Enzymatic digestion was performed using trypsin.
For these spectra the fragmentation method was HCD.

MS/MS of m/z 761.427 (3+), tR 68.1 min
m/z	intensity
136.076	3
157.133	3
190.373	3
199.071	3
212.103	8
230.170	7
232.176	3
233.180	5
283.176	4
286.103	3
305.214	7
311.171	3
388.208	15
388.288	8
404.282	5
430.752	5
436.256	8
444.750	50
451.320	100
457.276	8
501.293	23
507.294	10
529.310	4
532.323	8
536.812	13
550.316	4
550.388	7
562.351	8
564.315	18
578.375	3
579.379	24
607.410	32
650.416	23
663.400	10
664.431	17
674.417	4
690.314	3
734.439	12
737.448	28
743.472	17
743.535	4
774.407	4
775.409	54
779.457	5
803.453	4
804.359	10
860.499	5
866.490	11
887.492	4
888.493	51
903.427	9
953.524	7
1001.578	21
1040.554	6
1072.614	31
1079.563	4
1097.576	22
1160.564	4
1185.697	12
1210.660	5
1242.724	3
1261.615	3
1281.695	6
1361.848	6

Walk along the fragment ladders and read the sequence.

The precursor is at m/z 761.427, its charge is 3+, and its neutral mass is 2281.259 Da.

In the y series, reading runs from the C-terminus and begins at water plus a proton (19.018):
y1 451.320: +432.302 = K(+304.21)
y2 579.379: +128.059 = Q
y3 650.416: +71.037 = A
y4 737.448: +87.032 = S
y5 866.490: +129.042 = E
y6 953.524: +87.034 = S
y7 1040.554: +87.030 = S
y8 1097.576: +57.022 = G
y9 1210.660: +113.084 = L/I
y10 1281.695: +71.035 = A
Going from the last y ion to the whole peptide (MH+): 1000.57 = an open gap

Start at 1.007 (a proton) and follow the b series from the N-terminus:
b1 436.256: +435.249 = M with the terminal +304.21
b2 507.294: +71.038 = A
b3 564.315: +57.021 = G
b5 775.409: +211.094 = a gap that could be N + P
b6 888.493: +113.084 = L/I
b7 1001.578: +113.085 = L/I
b8 1072.614: +71.036 = A
b9 1185.697: +113.083 = L/I
b10 1242.724: +57.027 = G

These singly charged ions give only part of the sequence: [+304.2071]-MAG[gap 211.094]LLALGSSESAQK[+304.2071]. L is written for L/I.

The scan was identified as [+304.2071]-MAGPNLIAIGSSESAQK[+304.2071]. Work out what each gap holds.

The gap of 211.094 is PN, calculated 211.096.
Total: 2281.260 Da calculated, 2281.259 Da from the precursor.

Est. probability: 0.99
Explained peaks: 451.320 (y1+); 579.379 (y2+); 650.416 (y3+); 737.448 (y4+); 866.490 (y5+); 953.524 (y6+); 1040.554 (y7+); 1097.576 (y8+); 1210.660 (y9+); 1281.695 (y10+); 436.256 (b1+); 507.294 (b2+); 564.315 (b3+); 775.409 (b5+); 888.493 (b6+); 1001.578 (b7+); 1072.614 (b8+); 1185.697 (b9+); 1242.724 (b10+); 562.351 (y2-NH3+); 1079.563 (y8-H2O+); 860.499 (a6+); 212.103 (int PN); 305.214 (cleaved tag)